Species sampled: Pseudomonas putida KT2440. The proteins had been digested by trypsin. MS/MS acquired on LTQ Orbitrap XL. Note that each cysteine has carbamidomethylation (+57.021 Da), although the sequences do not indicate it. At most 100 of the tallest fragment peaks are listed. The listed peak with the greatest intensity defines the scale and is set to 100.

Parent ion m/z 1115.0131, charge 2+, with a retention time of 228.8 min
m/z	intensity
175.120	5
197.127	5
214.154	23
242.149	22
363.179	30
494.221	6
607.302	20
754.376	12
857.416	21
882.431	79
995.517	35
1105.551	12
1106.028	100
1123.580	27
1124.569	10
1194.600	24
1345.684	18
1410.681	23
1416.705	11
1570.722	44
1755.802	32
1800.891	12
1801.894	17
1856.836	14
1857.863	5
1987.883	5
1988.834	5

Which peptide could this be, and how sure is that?
QIMTGQCSEAQIGAFLMGMR
ID confidence: confident, 99%

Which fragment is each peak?
y(1) 175.120
y(3) 363.179
y(4) 494.221
y(5) 607.302
y(6) 754.376
y(8) 882.431
y(9) 995.517
y(10) 1123.580
y(11) 1194.600
y(13) 1410.681
y(14) 1570.722
y(16) 1755.802
y(17) 1856.836
y(18) 1987.883
b(2) 242.149
a(2) 214.154
parent-H2O(2+) 1106.028

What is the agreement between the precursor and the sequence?
The expected m/z is 1115.0178, making the error -4.2 ppm.